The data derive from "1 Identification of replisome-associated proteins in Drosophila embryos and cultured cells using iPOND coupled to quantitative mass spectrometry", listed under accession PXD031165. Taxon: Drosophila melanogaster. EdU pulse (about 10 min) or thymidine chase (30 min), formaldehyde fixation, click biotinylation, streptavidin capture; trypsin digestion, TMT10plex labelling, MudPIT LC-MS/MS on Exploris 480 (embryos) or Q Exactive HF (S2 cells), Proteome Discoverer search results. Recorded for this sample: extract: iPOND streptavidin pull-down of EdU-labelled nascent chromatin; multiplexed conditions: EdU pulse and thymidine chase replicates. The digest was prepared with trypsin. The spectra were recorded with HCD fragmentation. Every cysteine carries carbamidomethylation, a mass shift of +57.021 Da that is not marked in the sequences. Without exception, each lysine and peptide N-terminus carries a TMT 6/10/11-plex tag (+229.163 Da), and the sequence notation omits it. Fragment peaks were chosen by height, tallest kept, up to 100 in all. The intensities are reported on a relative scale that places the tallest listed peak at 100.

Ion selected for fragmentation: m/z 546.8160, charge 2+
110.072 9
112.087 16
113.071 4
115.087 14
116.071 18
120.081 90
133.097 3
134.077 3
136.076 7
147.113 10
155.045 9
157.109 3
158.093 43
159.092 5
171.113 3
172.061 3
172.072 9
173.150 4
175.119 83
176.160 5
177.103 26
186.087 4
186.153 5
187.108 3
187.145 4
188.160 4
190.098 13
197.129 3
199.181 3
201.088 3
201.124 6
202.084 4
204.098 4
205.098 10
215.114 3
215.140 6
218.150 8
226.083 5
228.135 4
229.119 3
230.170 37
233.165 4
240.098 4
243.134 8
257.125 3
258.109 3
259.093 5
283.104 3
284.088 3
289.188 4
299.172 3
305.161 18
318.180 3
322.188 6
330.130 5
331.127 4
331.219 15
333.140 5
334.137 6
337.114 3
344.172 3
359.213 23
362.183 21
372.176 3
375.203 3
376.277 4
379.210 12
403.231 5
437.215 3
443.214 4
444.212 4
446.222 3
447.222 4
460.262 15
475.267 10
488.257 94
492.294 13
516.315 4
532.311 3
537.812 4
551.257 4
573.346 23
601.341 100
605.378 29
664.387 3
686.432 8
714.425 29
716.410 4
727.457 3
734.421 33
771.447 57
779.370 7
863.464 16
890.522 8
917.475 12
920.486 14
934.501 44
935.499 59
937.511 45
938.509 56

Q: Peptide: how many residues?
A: 7 residues long.

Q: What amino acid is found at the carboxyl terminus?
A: That is arginine (R).

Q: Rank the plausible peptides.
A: EELIGFR
How sure: 0.99
Other candidates: none in contention

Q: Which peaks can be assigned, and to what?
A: b3 (601.341), b2 (488.257), imm F (120.081), y1 (175.119), b5 (771.447), y1-17 (158.093), cleaved tag (230.170), y6 (734.421), b4 (714.425), y5 (605.378), int GF-28 (177.103), b1 (359.213), a3 (573.346), y3-17 (362.183), y2-17 (305.161), imm R-17 (112.087), a2 (460.262), a1 (331.219), y4 (492.294), y3 (379.210), int GF (205.098), y4-17 (475.267), int EL (243.134), a4 (686.432), int EL-28 (215.140), y2 (322.188), y6-18 (716.410), parent-18^2 (537.812), y1-18 (157.109), int IG (171.113), int IGF (318.180)